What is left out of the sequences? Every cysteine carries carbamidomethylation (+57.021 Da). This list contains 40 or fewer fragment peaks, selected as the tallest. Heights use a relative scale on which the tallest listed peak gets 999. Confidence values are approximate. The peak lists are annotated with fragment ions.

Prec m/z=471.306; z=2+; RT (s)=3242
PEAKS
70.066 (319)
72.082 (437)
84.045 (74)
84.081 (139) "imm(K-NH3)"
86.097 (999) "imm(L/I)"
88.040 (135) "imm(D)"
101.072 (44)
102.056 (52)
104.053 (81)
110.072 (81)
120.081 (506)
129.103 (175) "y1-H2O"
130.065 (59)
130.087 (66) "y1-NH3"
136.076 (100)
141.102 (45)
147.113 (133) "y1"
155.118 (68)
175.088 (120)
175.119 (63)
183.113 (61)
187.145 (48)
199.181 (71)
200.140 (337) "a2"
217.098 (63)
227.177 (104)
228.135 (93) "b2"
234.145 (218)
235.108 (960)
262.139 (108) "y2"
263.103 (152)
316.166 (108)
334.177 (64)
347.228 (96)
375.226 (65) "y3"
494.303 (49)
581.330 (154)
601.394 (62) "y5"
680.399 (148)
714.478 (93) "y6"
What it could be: {"NIILLLDK": "secure"}
PTMs: none
Molecular formula: C44H80N10O12
Bonds covered: 5 of 7
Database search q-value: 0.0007
Neutral mass: 940.597 Da

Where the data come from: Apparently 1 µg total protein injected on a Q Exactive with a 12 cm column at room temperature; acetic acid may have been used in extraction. Proteolysis was carried out with trypsin. Fragmentation method: HCD.